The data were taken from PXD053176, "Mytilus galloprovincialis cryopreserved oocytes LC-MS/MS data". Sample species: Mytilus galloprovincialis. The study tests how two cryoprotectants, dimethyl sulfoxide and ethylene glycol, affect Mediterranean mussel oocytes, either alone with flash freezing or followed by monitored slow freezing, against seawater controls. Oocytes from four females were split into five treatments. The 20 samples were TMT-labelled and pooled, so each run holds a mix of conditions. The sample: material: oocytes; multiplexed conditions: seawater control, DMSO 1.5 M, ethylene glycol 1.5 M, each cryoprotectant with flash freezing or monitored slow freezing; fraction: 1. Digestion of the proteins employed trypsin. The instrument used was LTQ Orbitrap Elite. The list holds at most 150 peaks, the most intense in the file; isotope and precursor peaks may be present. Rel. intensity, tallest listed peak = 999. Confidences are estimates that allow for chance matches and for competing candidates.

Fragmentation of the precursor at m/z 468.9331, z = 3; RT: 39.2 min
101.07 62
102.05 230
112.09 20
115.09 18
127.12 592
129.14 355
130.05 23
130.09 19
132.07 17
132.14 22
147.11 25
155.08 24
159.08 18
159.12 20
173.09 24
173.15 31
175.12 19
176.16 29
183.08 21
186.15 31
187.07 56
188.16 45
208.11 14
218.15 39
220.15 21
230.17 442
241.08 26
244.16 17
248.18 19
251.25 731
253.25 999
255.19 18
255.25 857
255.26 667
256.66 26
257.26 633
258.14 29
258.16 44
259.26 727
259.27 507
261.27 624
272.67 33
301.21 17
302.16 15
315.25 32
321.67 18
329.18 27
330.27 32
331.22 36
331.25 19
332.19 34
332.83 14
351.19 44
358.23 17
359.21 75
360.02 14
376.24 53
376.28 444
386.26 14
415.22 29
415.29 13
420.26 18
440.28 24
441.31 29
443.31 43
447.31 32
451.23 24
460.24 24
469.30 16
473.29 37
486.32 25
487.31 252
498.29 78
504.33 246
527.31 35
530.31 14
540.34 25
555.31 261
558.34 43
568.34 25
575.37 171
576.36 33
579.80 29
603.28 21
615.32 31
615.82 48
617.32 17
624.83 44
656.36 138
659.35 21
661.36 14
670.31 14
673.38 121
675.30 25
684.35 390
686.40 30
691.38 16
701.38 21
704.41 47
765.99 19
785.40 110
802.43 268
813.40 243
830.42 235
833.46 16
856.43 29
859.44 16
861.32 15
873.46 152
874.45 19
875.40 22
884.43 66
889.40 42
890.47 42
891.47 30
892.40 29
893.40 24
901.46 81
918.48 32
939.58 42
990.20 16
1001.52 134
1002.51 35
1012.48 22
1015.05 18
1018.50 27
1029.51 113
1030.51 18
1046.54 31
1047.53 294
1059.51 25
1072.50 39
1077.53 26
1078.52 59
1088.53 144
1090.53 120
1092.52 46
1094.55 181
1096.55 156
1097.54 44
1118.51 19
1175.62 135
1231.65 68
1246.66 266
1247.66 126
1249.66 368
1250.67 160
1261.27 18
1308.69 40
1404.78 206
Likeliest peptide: (tmt)-ERGEEAQK(tmt)
Est. probability: 99%
Close rivals: none
Elemental formula: C53[13C]8H103N15[15N]2O20; Explained intensity: 35%; Cleavages seen: 7 of 7; Protein match: Palmitoyltransferase (MGAL_10B025772, A0A8B6C0Y1); Position in protein: 93-100; Neutral mass: 1403.777 Da
Fragment matches:
376.28	y1
504.33	y2
575.37	y3
704.41	y4
833.46	y5
890.47	y6
359.21	b1
258.16	b2 2+
701.38	b4
351.19	b4 2+
830.42	b5
901.46	b6
451.23	b6 2+
1029.51	b7
486.32	y2-H2O
487.31	y2-NH3
244.16	y2-NH3 2+
558.34	y3-NH3
686.40	y4-H2O
498.29	b2-NH3
555.31	b3-NH3
684.35	b4-NH3
813.40	b5-NH3
884.43	b6-NH3
1012.48	b7-NH3
331.22	a1
673.38	a4
802.43	a5
873.46	a6
1001.52	a7
1404.78	prec
101.07	imm(Q)
102.05	imm(E)
112.09	imm(R-NH3)
230.17	intact tag
127.12	reporter
129.14	reporter
1030.51	b7 M+1